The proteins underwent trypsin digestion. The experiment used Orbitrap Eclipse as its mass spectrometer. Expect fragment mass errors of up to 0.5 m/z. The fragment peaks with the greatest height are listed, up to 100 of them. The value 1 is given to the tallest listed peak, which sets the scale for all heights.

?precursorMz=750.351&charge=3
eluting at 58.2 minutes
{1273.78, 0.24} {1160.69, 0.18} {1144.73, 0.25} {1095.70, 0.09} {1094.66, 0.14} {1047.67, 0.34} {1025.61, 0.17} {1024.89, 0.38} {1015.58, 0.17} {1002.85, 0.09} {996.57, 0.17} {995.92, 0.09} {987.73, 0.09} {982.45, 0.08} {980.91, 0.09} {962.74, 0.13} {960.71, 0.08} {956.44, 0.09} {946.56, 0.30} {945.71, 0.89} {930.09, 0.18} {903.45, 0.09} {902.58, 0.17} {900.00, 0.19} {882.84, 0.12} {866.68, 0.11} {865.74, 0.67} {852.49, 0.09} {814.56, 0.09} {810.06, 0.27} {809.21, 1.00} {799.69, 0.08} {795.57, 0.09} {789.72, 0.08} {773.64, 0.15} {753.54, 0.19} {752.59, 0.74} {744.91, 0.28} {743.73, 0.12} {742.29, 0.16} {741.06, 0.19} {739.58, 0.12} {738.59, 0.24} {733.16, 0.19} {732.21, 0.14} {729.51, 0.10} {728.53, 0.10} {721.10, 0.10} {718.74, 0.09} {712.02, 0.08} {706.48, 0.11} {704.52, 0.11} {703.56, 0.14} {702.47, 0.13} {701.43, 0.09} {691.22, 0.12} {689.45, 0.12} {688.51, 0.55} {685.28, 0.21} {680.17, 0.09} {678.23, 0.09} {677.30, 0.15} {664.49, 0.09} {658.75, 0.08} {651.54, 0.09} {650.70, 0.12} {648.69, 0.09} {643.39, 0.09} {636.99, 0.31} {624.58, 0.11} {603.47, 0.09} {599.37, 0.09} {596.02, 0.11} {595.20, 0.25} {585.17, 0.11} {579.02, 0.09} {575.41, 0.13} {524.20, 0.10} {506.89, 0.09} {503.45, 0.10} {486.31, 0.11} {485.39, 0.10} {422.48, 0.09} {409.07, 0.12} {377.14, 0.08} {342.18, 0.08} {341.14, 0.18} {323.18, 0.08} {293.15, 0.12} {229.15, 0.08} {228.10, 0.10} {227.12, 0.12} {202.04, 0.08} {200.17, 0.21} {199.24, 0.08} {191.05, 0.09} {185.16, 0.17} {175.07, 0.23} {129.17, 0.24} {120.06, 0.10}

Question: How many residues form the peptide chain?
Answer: Residue count: 21.

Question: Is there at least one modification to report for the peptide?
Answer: Yes. Modification(s): carbamidomethylation on C5.

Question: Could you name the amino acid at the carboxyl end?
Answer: Arginine, symbol R.

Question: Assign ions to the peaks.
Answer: 809.21 y15++ or b16++, 945.71 y17++, 752.59 y14++, 865.74 y16++, 688.51 y13++, 1024.89 y19++, 595.20 y12++, 175.07 y1+, 575.41 y4+, 995.92 y18++, 202.04 b2+

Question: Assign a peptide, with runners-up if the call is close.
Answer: SNGTC[+57.0215]ILQWTAAEGGAGREDR
Reliability: very strong, 99%

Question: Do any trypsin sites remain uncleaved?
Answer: Missed sites: 1, after R18.

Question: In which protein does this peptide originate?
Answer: Transmembrane protein (TGME49_213910, S8FC61), residues 241 to 261.

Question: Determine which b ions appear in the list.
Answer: b2.

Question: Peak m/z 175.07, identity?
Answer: The identity of the m/z 175.07 peak is y1+: the last residue (R), charge 1+.